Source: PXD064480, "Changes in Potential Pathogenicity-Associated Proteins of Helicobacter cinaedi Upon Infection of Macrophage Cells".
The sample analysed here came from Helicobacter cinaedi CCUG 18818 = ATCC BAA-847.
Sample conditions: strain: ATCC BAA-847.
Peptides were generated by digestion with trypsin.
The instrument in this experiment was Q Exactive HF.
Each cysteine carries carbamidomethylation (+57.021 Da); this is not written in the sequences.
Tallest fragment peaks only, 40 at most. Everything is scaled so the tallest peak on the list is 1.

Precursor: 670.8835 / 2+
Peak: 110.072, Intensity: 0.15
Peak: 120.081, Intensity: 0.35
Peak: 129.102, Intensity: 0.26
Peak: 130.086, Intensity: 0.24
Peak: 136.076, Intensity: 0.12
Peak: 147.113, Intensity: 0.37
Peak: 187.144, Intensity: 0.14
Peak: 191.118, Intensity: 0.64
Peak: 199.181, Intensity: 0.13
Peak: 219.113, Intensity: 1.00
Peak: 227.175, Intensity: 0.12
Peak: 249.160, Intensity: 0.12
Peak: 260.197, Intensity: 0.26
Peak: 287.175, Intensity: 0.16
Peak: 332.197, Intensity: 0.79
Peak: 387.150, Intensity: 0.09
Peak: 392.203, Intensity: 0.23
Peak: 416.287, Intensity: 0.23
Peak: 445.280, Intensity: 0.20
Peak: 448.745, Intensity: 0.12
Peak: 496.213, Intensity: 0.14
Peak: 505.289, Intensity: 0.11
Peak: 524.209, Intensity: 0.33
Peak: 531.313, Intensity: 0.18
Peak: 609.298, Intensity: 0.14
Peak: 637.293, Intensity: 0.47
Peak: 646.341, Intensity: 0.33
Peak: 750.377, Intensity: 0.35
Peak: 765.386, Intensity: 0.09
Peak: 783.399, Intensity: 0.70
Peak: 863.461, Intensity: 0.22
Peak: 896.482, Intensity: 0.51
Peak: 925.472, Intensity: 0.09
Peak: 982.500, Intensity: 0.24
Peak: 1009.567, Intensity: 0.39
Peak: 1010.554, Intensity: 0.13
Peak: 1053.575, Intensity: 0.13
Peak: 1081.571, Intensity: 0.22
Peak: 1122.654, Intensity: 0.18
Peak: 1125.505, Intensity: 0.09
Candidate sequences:
* AFILLHDN(deam)GVIK	firm
Elemental formula: C63H101N15O17
Observed mass: 1339.752 Da
Order taken from the database: A1-F2
Interpreted peaks: 147.113 y1 +K, 260.197 y2 +I, 416.287 y4 +GV, 531.313 y5 +N(deam), 646.341 y6 +D, 783.399 y7 +H, 392.203 y7^2, 896.482 y8 +L, 448.745 y8^2, 1009.567 y9 +L, 505.289 y9^2, 1122.654 y10 +I, 219.113 b2 +AF, 332.197 b3 +I, 445.280 b4 +L, 925.472 b8, 982.500 b9 +G, 1081.571 b10 +V, 129.102 y1-H2O, 130.086 y1-NH3, 765.386 y7-H2O, 191.118 a2, 1053.575 a10, 199.181 internal-IL-CO, 227.175 internal-IL, 387.150 internal-DN(deam)GV, 110.072 imm(H), 120.081 imm(F)